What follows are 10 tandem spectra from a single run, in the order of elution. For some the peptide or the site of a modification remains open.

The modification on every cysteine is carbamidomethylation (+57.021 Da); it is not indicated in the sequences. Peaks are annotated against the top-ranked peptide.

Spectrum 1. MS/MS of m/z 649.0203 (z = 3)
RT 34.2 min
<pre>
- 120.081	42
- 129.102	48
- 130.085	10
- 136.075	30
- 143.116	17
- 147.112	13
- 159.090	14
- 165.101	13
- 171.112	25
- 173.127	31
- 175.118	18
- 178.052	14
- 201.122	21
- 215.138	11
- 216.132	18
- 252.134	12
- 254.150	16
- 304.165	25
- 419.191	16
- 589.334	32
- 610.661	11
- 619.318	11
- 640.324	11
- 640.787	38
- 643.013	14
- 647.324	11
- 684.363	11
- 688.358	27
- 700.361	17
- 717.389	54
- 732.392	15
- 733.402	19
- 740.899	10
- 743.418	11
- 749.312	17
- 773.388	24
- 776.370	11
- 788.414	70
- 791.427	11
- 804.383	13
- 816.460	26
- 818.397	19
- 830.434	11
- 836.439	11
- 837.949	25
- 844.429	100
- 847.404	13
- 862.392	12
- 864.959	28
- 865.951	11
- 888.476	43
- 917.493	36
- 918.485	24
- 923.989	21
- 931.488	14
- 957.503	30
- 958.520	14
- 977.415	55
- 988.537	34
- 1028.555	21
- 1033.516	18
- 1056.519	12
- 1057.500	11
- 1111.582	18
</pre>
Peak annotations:
imm F: 120.08
y1: 175.12
b2: 216.13
p-NH3³⁺: 643.01
y12²⁺: 684.36
y13-NH3²⁺: 732.39
y13²⁺: 740.90
y14²⁺: 791.43
y7: 818.40
y15²⁺: 864.96
Best candidate: SKFTIVIVTHNMQQAAR at M+1
Assignment confidence: likely, 75%

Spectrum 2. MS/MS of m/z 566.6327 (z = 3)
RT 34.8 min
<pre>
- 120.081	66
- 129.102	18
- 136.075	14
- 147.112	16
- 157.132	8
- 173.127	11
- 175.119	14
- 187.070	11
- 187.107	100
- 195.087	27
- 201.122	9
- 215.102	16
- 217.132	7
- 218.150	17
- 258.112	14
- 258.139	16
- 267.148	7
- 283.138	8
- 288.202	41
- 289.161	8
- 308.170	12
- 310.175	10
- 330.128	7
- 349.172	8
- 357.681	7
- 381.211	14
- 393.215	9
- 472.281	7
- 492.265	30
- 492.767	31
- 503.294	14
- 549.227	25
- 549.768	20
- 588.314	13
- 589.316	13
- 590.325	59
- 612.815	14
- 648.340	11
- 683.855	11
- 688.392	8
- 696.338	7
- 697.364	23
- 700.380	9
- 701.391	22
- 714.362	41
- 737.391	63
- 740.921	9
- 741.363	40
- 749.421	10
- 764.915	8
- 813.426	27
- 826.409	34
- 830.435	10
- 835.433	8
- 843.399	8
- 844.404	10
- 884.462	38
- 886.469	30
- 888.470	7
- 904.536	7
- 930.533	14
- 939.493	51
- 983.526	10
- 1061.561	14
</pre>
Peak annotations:
imm F: 120.08
y1: 175.12
y2: 289.16
b7-NH3²⁺: 349.17
b7²⁺: 357.68
y8²⁺: 492.27
y8²⁺ isotope: 492.77
y4: 503.29
y5: 590.33
b7: 714.36
y6: 737.39
b8: 813.43
y7: 884.46
y8: 983.53
Best candidate: M(ox)VKPGGQVFFSTINR at M+1
Assignment confidence: probable, 85%
Other candidates: MVKP(ox)GGQVFFSTINR at M+1 (unlikely, 10%)
Modified residues: oxidation on M1
Calculated mass: 1695.8767 Da
Backbone bonds with an ion: 7 of 14

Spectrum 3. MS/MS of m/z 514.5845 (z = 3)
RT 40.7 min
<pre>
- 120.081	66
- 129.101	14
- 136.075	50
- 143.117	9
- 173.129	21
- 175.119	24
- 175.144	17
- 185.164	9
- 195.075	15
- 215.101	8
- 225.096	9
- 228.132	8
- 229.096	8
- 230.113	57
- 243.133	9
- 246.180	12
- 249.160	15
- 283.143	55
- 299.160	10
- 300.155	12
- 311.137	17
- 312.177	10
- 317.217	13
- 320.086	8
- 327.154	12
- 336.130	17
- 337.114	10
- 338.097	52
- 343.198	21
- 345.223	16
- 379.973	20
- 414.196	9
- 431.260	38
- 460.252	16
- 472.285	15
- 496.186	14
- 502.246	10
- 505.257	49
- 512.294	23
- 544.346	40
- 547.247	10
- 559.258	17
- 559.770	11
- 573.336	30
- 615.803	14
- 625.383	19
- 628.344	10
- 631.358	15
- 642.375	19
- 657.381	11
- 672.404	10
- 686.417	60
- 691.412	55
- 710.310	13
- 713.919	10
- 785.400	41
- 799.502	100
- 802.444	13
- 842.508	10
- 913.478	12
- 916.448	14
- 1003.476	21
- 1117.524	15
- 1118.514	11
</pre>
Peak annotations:
imm F: 120.08
imm Y: 136.08
y1: 175.12
a2: 283.14
b2: 311.14
y2: 312.18
y8²⁺: 502.25
y4: 512.29
y9²⁺: 559.26
y10²⁺: 615.80
y5: 625.38
y6: 785.40
y7: 916.45
y8: 1003.48
y9: 1117.52
Best candidate: FYINSMCLSLHR at M+1
Assignment confidence: confident, 99%
Modified residues: only the fixed ones
Calculated mass: 1539.7326 Da
Backbone bonds with an ion: 9 of 11

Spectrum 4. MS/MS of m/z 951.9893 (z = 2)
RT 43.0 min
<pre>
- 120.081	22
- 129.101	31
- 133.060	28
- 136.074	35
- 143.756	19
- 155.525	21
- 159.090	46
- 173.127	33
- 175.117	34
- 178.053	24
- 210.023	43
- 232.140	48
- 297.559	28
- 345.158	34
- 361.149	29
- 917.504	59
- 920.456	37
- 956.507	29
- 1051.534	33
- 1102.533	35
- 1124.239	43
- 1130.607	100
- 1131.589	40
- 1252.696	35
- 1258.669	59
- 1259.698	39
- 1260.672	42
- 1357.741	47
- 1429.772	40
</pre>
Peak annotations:
y1: 175.12
y2: 232.14
b3: 345.16
y9: 917.50
y12: 1130.61
y13: 1258.67
y14: 1357.74
Best candidate: CALEAVQGGVGSSLILDGR at M+1
Assignment confidence: possible, 45%
Other candidates: CALEAVQGGVGSSLIIDGR at M+1 (possible, 45%)

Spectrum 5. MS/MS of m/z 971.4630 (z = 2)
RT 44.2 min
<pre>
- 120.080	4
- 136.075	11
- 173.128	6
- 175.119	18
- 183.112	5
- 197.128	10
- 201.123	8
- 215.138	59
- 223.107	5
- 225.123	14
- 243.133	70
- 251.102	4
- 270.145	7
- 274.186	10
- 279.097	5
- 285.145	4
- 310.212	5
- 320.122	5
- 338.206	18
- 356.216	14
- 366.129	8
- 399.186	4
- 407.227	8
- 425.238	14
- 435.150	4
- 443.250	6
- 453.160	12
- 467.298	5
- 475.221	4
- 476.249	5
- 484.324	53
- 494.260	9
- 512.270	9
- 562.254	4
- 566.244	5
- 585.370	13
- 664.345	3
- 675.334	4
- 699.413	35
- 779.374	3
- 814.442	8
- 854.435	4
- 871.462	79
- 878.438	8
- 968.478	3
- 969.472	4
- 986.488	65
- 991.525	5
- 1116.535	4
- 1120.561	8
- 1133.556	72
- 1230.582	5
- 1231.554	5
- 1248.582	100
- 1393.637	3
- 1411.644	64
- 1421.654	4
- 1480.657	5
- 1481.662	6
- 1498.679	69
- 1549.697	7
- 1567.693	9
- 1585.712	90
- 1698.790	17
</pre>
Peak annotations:
imm F: 120.08
imm Y: 136.08
internal LS-CO: 173.13
y1: 175.12
internal LS-H2O: 183.11
internal LS: 201.12
a2: 215.14
internal SY-CO: 223.11
b2-H2O: 225.12
b2: 243.13
internal SY: 251.10
y2: 274.19
internal YD: 279.10
internal PIV: 310.21
internal FDG: 320.12
b3-H2O: 338.21
b3: 356.22
internal SYD: 366.13
b4-H2O: 425.24
internal DFDG: 435.15
b4: 443.25
internal SSYD: 453.16
y4-NH3: 467.30
y4: 484.32
b5-H2O: 512.27
y5: 585.37
b6-H2O: 675.33
y6: 699.41
y7: 814.44
y8-NH3: 854.44
y8: 871.46
y9-H2O: 968.48
y9: 986.49
y10-NH3: 1116.54
y10: 1133.56
y11-H2O: 1230.58
y11-NH3: 1231.55
y11: 1248.58
y12-H2O: 1393.64
y12: 1411.64
y13-H2O: 1480.66
y13-NH3: 1481.66
y13: 1498.68
y14-H2O: 1567.69
y14: 1585.71
y15: 1698.79
Best candidate: ELLSSYDFDGDNTPIVR at M+1
Assignment confidence: confident, 99%
Modified residues: none
Calculated mass: 1939.9163 Da
Backbone bonds with an ion: 14 of 16

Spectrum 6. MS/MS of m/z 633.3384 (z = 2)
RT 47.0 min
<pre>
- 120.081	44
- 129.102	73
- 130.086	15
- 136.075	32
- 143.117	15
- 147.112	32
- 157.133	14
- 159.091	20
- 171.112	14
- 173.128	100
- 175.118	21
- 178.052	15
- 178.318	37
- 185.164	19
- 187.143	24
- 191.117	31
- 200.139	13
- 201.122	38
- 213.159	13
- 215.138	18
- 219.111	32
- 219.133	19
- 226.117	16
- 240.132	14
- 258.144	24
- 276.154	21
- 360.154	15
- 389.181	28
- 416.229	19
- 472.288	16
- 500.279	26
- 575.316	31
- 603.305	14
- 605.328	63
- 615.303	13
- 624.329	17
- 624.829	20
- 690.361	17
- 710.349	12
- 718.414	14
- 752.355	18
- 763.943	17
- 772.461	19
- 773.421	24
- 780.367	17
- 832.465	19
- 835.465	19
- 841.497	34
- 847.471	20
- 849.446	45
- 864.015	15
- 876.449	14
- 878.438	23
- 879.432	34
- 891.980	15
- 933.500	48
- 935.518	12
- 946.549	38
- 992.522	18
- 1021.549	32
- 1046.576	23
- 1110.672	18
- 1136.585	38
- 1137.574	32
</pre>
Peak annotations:
imm F: 120.08
y1-H2O: 129.10
y1-NH3: 130.09
y1: 147.11
imm W: 159.09
b2-H2O: 226.12
y2-H2O: 258.14
y2: 276.15
y4: 575.32
p-NH3²⁺: 624.33
p-NH3²⁺ isotope: 624.83
b5: 690.36
y6: 835.47
b6: 876.45
y7: 1021.55
y8: 1136.59
Best candidate: KDWFIWLEK at M+1
Assignment confidence: confident, 99%
Modified residues: none
Calculated mass: 1263.6652 Da
Backbone bonds with an ion: 7 of 8

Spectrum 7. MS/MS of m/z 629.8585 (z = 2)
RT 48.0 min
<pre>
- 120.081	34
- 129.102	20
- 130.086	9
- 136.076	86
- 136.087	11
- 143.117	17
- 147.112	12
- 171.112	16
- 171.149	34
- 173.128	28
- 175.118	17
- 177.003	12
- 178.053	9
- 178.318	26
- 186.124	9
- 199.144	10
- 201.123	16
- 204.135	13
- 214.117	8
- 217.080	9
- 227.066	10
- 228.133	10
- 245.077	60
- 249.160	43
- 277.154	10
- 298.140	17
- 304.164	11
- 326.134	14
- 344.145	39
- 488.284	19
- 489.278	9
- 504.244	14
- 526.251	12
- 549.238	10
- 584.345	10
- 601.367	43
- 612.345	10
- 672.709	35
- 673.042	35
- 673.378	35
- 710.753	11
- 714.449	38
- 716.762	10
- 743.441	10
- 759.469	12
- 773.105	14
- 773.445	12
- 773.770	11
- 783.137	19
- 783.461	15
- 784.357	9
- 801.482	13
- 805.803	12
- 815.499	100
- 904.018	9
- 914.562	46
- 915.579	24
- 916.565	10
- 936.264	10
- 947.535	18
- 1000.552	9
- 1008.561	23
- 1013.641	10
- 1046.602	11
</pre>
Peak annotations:
y1-H2O: 129.10
y1-NH3: 130.09
y1: 147.11
a2: 217.08
b2-H2O: 227.07
b2: 245.08
b3-H2O: 326.13
b3: 344.15
y4: 488.28
b5-H2O: 526.25
y5-NH3: 584.35
y5: 601.37
y6: 714.45
y7: 815.50
y8: 914.56
y9: 1013.64
Best candidate: EDVVTILNNLK at M+1
Assignment confidence: confident, 99%
Modified residues: none
Calculated mass: 1256.6976 Da
Backbone bonds with an ion: 7 of 10

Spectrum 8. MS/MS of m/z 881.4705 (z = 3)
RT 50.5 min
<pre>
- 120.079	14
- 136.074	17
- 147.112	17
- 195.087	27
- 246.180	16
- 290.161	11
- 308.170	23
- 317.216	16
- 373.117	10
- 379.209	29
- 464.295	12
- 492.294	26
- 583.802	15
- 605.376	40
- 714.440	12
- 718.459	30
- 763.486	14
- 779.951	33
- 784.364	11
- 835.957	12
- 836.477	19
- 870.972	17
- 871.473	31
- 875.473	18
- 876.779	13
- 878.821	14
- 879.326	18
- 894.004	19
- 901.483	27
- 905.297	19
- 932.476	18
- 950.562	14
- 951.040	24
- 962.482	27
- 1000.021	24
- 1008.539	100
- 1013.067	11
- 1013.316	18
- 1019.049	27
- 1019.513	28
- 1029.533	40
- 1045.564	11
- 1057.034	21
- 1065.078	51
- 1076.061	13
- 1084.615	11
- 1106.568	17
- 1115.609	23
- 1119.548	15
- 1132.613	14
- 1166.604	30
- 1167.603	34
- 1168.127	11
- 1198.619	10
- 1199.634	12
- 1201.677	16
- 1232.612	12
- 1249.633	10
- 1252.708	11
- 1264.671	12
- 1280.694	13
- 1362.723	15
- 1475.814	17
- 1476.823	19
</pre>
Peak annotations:
y1: 147.11
b2: 195.09
y2: 246.18
b3-H2O: 290.16
b3: 308.17
y3: 317.22
internal PCD: 373.12
b4: 379.21
b5: 492.29
y11²⁺: 583.80
b6: 605.38
b7: 718.46
b17²⁺: 835.96
b18²⁺: 871.47
p-H2O³⁺: 875.47
y8: 901.48
b20²⁺: 1000.02
y20²⁺: 1019.51
y10: 1029.53
y21²⁺: 1076.06
y22²⁺: 1132.61
y11: 1166.60
y11 isotope: 1167.60
y23²⁺: 1168.13
b13: 1264.67
b15: 1476.82
Best candidate: HGLALLLGSTAN(deam)DVLHGAPCDVLAVK
Assignment confidence: likely, 80%
Other candidates: HGLALLLGSTANDVLHGAPCDVLAVK at M+1 (unlikely, 10%)

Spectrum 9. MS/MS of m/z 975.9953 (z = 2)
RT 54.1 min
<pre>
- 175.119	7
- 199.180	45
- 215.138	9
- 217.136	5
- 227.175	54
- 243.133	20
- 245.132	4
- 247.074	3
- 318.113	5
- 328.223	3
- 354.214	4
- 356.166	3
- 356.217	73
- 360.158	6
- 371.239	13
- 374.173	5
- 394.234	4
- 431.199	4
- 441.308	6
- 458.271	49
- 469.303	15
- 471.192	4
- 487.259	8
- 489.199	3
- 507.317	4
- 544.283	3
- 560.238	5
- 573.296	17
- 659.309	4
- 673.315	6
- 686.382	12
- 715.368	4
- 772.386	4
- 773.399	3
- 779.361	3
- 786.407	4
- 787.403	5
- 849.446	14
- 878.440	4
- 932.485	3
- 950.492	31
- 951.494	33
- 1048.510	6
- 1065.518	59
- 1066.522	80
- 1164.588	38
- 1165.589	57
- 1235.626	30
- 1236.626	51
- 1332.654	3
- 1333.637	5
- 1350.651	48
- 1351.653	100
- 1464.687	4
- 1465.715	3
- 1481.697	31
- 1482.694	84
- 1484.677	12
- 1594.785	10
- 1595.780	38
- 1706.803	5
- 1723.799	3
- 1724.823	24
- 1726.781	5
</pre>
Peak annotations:
y1: 175.12
a2: 199.18
internal LE-CO: 215.14
internal LM-CO: 217.14
b2: 227.18
internal LE: 243.13
internal LM: 245.13
internal MD: 247.07
internal MDA: 318.11
a3: 328.22
y3-NH3: 354.21
internal ELM-H2O: 356.17
b3: 356.22
internal LMD: 360.16
y3: 371.24
internal ELM: 374.17
a4: 441.31
y4: 458.27
b4: 469.30
internal LELM: 487.26
internal ELMD: 489.20
y5: 573.30
y6: 686.38
b6: 715.37
b7: 786.41
y7: 849.45
y8-H2O: 932.49
y8: 950.49
y8 isotope: 951.49
y9: 1065.52
y9 isotope: 1066.52
y10: 1164.59
y10 isotope: 1165.59
y11: 1235.63
y11 isotope: 1236.63
y12: 1350.65
y12 isotope: 1351.65
y13: 1481.70
y13 isotope: 1482.69
y14: 1594.79
y14 isotope: 1595.78
y15-NH3: 1706.80
Best candidate: ILELMDAVDTYIDSPVR at M+1
Assignment confidence: confident, 99%
Modified residues: none
Calculated mass: 1948.9816 Da
Backbone bonds with an ion: 14 of 16

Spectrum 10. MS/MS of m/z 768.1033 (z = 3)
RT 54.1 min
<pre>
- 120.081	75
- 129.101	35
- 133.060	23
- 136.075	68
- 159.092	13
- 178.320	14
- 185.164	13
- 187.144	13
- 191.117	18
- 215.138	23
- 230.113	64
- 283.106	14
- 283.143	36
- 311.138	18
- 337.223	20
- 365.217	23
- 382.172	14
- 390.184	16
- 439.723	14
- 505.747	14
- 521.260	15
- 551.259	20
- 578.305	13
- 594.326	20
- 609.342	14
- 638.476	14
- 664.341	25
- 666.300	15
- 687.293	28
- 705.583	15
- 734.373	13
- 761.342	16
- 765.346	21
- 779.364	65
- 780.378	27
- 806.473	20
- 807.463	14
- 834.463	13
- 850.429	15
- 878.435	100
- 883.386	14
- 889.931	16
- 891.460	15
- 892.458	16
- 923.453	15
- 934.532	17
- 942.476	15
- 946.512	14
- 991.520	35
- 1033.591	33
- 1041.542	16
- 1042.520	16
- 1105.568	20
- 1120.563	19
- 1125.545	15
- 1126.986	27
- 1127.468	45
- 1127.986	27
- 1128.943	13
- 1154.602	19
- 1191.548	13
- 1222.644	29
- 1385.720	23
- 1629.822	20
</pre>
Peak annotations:
imm F: 120.08
y1-H2O: 129.10
b9²⁺: 521.26
y7: 806.47
y14-NH3²⁺: 807.46
y8: 934.53
y9: 1033.59
b9: 1041.54
b10: 1154.60
Best candidate: KSVNQLEQNLIVQTFINLAK at M+2
Assignment confidence: possible, 40%

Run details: The digest was prepared with trypsin. These are HCD spectra acquired on LTQ Orbitrap Elite.